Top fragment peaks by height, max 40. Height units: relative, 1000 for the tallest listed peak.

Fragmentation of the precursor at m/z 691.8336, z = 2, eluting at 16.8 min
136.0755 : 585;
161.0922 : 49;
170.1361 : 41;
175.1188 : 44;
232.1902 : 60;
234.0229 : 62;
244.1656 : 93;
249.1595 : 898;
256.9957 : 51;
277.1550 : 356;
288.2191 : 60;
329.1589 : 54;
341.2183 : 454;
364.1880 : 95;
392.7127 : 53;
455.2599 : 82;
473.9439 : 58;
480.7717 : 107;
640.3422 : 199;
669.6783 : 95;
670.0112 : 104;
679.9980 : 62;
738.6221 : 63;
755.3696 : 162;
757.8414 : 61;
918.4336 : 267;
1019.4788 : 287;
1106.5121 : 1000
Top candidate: YLSTYDGQNPPK [confident, 99%]
Modifications: none
Chemical formula: C62H91N15O21
Monoisotopic mass: 1381.6514 Da
Precursor error: +0.9 ppm
Share of listed intensity explained: 81%
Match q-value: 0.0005
Precursor neutral mass: 1381.653 Da
Order taken from the database: Y1-L2, G7-Q8, P11-K12
Ion assignments:
136.0755,Imm-Y
244.1656,y2
249.1595,a2
277.1550,b2
341.2183,y3
364.1880,b3
455.2599,y4
640.3422,y6
755.3696,y7
918.4336,y8
1019.4788,y9
1106.5121,y10

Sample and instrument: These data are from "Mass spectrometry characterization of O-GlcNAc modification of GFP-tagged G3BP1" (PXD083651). The study covers Homo sapiens and Rattus norvegicus. Sample conditions: strain: H9c2; material: cardiomyoblast cells, GFP-Trap eluate gel band; genotype: overexpression of human EGFP-G3BP1 (adenovirus); dose: MOI 50; time: 24 h after transduction; medium: DMEM with 10% fetal bovine serum; extract: GFP-Trap pull-down, in-gel trypsin digest; fraction: gel bands a-b (~79 kDa doublet). Protease used: trypsin. Data were collected with HCD fragmentation on Orbitrap Fusion Lumos.